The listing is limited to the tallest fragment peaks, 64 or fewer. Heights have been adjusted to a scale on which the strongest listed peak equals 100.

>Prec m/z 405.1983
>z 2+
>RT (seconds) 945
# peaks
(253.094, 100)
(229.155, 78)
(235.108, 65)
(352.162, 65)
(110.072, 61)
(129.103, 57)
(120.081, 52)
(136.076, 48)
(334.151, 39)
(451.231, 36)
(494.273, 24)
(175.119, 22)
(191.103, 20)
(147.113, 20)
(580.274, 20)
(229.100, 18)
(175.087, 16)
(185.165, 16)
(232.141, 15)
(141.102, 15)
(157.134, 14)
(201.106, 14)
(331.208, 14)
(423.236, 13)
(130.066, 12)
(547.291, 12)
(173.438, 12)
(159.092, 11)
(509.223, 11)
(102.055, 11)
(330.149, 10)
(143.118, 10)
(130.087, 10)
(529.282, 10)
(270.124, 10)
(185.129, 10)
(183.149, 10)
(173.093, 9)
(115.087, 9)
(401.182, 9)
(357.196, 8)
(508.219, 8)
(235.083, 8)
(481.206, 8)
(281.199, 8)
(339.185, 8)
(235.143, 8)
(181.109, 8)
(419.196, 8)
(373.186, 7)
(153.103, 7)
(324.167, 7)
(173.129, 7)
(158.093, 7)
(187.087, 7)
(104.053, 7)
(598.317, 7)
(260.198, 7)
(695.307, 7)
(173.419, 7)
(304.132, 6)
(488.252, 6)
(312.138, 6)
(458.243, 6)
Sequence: DFKPMTA
Match confidence: 95%
Modifications: none
Elemental formula: C36H56N8O11S
Backbone bonds with an ion: 4 of 6
Neutral mass: 808.382 Da
Order taken from the database: D1-F2, T6-A7
Interpreted peaks: 104.053 = M immonium, 120.081 = F immonium, 173.093 = y2-18, 191.103 = y2, 235.108 = a2, 304.132 = y3-18, 312.138 = int PMT-18, 330.149 = int PMT, 352.162 = b6-17^2+, 357.196 = int KPM, 373.186 = b3-18, 401.182 = y4-18, 419.196 = y4, 458.243 = int KPMT, 488.252 = b4, 529.282 = y5-18, 547.291 = y5

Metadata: The analysed material came from Arabidopsis thaliana. Conditions of this sample: strain: T87 cell line; material: cultured cells; genotype: stably expressing 3xFLAG-10xHis-NRPE1 and GFP; extract: anti-FLAG affinity purified Pol V complex; medium: JPL3 medium. Proteolytic enzyme: trypsin. Acquisition: HCD on Q Exactive.